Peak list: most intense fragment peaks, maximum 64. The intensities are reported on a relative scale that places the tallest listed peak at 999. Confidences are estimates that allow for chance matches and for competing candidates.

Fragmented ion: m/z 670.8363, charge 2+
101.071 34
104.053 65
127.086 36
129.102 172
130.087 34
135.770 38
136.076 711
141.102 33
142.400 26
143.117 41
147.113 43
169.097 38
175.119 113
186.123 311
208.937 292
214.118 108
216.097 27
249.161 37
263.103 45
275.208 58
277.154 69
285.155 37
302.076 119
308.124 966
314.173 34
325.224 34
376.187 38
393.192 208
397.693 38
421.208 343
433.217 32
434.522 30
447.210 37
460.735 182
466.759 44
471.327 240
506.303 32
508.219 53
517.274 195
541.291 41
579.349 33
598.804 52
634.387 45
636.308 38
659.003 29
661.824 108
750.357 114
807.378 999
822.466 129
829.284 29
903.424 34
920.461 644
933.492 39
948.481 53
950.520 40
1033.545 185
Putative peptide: SGYLLGNKDSMR
ID confidence: high
Modified residues: none
Chemical formula: C56H93N17O19S
Calculated mass: 1339.6554 Da
Precursor mass error: +1.9 ppm
Share of listed intensity explained: 68%
Bond coverage: 9 of 11
Protein match: D-alanine--D-alanine ligase (ddl, A0A3Q8C9A4)
Location: 48-59
Neutral mass: 1339.658 Da
Annotation:
104.05 immonium M
136.08 immonium Y
175.12 y1
249.16 internal YL-CO
277.15 internal YL
285.16 internal LGN
308.12 b3
393.19 y3
421.21 b4
460.74 y8++
508.22 y4
517.27 y9++
598.80 y10++
636.31 y5
661.82 prec-H2O++
750.36 y6
807.38 y7
920.46 y8
948.48 b9
1033.55 y9

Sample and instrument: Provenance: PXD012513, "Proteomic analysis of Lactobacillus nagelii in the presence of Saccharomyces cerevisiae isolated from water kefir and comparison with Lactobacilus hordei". Recorded for this sample: organism: Liquorilactobacillus hordei; strain: TMW 1.1822; material: whole culture cells; treatment: none (single culture); time: 10 hour; medium: water kefir medium. Digested with trypsin. Peptides were fragmented with HCD and the spectra were recorded on Q Exactive HF.